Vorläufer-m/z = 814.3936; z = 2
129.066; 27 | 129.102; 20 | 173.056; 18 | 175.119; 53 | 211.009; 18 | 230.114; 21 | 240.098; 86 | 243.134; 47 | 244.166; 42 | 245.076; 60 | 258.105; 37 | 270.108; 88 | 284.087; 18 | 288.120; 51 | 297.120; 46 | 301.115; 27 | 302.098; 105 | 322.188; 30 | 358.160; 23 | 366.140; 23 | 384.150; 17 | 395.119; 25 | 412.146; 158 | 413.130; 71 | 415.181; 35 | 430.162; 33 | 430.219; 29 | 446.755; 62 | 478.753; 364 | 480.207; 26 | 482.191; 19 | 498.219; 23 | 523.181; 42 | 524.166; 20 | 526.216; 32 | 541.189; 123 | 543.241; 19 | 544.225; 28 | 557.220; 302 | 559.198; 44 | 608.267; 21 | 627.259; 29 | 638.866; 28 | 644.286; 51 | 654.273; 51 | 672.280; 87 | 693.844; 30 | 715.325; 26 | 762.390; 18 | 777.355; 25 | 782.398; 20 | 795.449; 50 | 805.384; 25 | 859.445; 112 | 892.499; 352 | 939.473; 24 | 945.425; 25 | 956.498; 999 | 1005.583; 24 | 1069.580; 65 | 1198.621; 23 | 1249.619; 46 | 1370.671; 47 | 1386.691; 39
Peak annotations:
129.066,GA internal
173.056,GD internal
175.119,y_1
230.114,a_2
240.098,b_2-H2O
243.134,EL internal
245.076,DE internal
258.105,b_2
284.087,GDE-H2O internal
297.120,b_3-H2O
301.115,QGD internal
302.098,GDE internal
358.160,DEL internal
412.146,b_4-H2O
413.130,b_4-NH3
415.181,GDEL internal
430.162,b_4
446.755,y_9-CH4SO^2
478.753,y_9^2
541.189,b_5-H2O
559.198,b_5
644.286,a_6
654.273,b_6-H2O
672.280,b_6
762.390,y_7
795.449,y_8-CH4SO
805.384,prec-H2O^2
859.445,y_8
892.499,y_9-CH4SO
939.473,y_9-NH3
956.498,y_9
1005.583,y_10-CH4SO
1069.580,y_10
1198.621,y_11
1370.671,y_13
Proposed peptide: EQGDELPPGANM[Oxidation]VVR
Confidence in the match: near certain, 99%
Modifications: oxidation on M12 | Theoretical neutral mass: 1626.7672 Da | Mass error: +3.4 ppm | Neutral mass: 1626.773 Da | Residues whose order the peaks leave open: E1-Q2, G3-D4, G9-V14

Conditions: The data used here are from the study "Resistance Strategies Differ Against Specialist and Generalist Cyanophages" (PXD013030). Experimental condition: organism: Synechococcus; treatment: cyanophage infection. Digested with trypsin. Instrument and fragmentation method: Q Exactive, HCD.